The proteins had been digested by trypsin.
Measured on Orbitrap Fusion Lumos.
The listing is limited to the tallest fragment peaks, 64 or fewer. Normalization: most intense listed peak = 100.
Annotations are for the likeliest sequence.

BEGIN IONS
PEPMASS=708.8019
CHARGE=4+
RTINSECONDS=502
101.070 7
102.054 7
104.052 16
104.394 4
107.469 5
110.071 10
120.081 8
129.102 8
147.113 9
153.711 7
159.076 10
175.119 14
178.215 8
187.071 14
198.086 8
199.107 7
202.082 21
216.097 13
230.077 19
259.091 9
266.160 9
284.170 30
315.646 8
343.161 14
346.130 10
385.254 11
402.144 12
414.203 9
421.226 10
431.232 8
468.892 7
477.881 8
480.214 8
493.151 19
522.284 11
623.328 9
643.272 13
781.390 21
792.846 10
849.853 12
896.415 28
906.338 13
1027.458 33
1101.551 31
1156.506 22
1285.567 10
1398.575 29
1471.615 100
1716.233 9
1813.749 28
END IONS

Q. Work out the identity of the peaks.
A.
mz,ion
147.113,y1 +K
284.170,y2 +H
421.226,y3 +H
522.284,y4 +T
623.328,y5 +T
781.390,y7 +AS
896.415,y8 +D
1027.458,y9 +M
343.161,y9³⁺
1156.506,y10 +E
1285.567,y11 +E
643.272,y11²⁺
1471.615,y13 +GE
792.846,y14²⁺ +I
1813.749,y16 +DN
493.151,b4
906.338,b8
129.102,y1-H2O
266.160,y2-H2O
159.076,internal-AS
187.071,internal-GE
198.086,internal-SQ-H2O
199.107,internal-PT
202.082,internal-DN-CO
216.097,internal-SQ
230.077,internal-DN
259.091,internal-EE
101.070,Q immonium
102.054,E immonium
104.052,M immonium
110.071,H immonium

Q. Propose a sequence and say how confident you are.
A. MNC[Carbamidomethyl]SPTSQIDNIGEEEMDASTTHHK
Reliability: almost certain

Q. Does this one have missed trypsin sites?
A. There are none.